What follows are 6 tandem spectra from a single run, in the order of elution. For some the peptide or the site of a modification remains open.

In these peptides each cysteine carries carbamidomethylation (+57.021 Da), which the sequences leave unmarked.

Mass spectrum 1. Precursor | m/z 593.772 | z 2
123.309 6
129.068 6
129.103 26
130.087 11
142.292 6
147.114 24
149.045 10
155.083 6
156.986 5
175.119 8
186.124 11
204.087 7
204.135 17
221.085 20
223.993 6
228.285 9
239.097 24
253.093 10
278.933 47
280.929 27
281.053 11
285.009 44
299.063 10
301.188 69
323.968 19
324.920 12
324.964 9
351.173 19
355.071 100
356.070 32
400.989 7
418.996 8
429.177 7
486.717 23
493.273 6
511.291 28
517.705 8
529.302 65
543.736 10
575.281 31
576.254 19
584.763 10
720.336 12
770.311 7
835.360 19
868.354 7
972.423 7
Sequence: VNHDGCTTPGK via the M+1 peak
Confidence: confident, 99%
Lower-ranked matches: none close
PTMs: only the fixed ones
Share of listed intensity explained: 29%
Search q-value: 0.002
Explained peaks:
129.103: y1-H2O
130.087: y1-NH3
147.114: y1
186.124: a2
204.135: y2
301.188: y3
351.173: b3
486.717: y9(2+)
543.736: y10(2+)
584.763: prec-NH3(2+)
720.336: y7
835.360: y8
972.423: y9

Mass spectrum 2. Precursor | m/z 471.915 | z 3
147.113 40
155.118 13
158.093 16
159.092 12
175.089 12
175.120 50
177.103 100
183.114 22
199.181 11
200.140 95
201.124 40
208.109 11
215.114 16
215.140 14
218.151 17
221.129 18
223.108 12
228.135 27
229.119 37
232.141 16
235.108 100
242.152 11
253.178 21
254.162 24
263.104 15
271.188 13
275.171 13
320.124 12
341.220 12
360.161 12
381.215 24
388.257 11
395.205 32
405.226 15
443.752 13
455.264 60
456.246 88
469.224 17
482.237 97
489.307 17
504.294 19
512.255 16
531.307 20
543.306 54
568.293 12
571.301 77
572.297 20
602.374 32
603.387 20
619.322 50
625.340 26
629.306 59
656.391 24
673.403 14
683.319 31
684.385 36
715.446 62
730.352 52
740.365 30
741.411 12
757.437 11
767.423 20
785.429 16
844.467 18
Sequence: RPW(+31.99)VLTFSYGR
Confidence: fairly confident, 85%
Lower-ranked matches: none close
PTMs: dioxidation on W3
Share of listed intensity explained: 32%
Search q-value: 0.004
Explained peaks:
158.093: y1-NH3
159.092: W immonium
175.120: y1
215.114: y2-NH3
232.141: y2
254.162: b2
395.205: y3
482.237: y4
543.306: a4
571.301: b4
629.306: y5
656.391: a5
684.385: b5
730.352: y6
757.437: a6
767.423: b6-H2O
785.429: b6

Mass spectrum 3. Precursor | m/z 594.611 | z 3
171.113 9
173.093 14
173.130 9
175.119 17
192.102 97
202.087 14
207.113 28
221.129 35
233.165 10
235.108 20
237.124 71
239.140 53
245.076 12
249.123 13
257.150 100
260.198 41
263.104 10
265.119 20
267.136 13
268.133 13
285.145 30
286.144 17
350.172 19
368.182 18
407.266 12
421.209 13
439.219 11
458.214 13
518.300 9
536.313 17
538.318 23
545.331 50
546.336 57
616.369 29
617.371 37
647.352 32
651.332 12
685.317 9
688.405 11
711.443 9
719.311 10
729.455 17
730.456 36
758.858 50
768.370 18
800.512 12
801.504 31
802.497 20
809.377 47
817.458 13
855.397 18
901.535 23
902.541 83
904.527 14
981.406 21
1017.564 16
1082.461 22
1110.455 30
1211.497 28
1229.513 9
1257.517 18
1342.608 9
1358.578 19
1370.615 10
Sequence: YTFDRGENFDEFLK via the M+1 peak
Confidence: confident, 99%
Lower-ranked matches: none close
PTMs: none
Share of listed intensity explained: 18%
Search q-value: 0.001
From protein: Cytosolic fatty-acid binding proteins domain-containing protein (101743891, A0A8R2APJ8)
Organism: Bombyx mori
Explained peaks:
237.124: a2
260.198: y2
265.119: b2
407.266: y3
518.300: y4-H2O
536.313: y4
651.332: y5
685.317: y11(2+)
758.858: y12(2+)
809.377: y13(2+)

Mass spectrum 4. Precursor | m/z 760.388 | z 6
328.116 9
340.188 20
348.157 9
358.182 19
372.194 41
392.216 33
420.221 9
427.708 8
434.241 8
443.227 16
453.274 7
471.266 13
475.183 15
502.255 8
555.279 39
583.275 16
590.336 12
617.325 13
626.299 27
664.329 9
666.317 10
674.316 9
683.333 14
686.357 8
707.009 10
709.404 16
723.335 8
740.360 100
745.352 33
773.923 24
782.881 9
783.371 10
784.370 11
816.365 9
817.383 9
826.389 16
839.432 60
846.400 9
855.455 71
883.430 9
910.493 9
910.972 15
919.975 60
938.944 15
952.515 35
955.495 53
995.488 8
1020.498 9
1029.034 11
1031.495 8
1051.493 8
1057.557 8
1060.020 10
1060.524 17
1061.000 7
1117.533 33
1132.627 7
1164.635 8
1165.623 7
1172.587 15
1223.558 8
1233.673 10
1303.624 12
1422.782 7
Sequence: LLPLELHYQFHDFHSPQLEDPDFDAKPM(+15.99)ILLVGQYSTGK via the M+2 peak
Confidence: tentative, 50%
Lower-ranked matches: none close
Explained peaks:
328.116: int(DPD)
340.188: int(PLE)
358.182: int(PM(+15.99)I)
392.216: y4
420.221: y8(2+)
453.274: int(LPLE)
471.266: int(PM(+15.99)IL)
475.183: int(DPDF)
555.279: y5
583.275: int(PQLED)
590.336: int(PLELH)
666.317: y6-NH3
674.316: int(PDFDAK)
683.333: y6
723.335: y7-NH3
740.360: y7
839.432: y8
952.515: y9
1422.782: y13

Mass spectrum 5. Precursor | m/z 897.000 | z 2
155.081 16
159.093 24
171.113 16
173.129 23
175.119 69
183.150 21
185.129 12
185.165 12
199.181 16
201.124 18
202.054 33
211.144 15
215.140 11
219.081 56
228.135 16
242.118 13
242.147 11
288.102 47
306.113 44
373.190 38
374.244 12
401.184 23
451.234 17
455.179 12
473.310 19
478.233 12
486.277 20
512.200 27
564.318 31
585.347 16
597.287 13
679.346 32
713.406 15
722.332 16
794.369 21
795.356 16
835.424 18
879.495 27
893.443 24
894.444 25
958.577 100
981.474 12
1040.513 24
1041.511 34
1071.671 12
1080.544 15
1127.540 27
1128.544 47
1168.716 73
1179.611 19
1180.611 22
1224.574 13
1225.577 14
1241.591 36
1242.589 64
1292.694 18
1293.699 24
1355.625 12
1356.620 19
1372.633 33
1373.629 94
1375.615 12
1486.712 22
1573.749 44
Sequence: LGID(-18.01)DEPLPFQIVQVK
Confidence: doubtful, 20%
Lower-ranked matches: LGIDD(-18.01)EPLPFQIVQVK (doubtful, 20%)
The doubt is over which residue is modified.
Explained peaks (best match):
171.113: b2
374.244: y3
473.310: y4
478.233: b5-H2O
722.332: b7
835.424: b8
958.577: y8
1071.671: y9
1168.716: y10

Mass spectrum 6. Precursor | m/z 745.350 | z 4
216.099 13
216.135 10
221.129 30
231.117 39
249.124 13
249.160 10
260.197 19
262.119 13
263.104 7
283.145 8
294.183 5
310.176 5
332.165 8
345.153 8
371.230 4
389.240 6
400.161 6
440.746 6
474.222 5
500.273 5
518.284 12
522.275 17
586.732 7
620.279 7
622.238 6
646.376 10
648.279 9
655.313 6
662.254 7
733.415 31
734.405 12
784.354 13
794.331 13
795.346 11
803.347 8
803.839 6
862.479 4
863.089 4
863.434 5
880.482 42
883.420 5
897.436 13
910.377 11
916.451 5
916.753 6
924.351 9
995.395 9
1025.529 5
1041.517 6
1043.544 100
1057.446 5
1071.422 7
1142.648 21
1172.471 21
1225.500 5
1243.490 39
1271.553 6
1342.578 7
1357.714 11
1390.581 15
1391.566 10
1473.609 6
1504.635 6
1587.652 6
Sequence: MVTFFDHFDFDAFNTVYFSKEELK via the M+1 peak
Confidence: fairly confident, 90%
Lower-ranked matches: none close
PTMs: none
Share of listed intensity explained: 54%
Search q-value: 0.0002
Explained peaks:
216.099: int(NT)
216.135: y5(3+)
221.129: int(TF-CO)
231.117: b2
249.124: int(TF)
260.197: y2
262.119: int(FN)
263.104: int(FD)
332.165: b3
371.230: y3-H2O
389.240: y3
400.161: int(FDH)
440.746: y7(2+)
474.222: int(SKEE)
500.273: y4-H2O
518.284: y4
522.275: y8(2+)
646.376: y5
733.415: y6
862.479: y7-H2O
880.482: y7
1025.529: y8-H2O
1043.544: y8
1357.714: y11
1473.609: b12

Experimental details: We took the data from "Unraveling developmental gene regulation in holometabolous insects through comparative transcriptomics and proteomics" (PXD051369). Organism: Bombyx mori. Experimental condition: material: whole animal; time: pupa, day 3 post-pupation; stage: pupa. The digesting enzyme was trypsin. Fragmentation was carried out by HCD, with Orbitrap Exploris 480 as the instrument.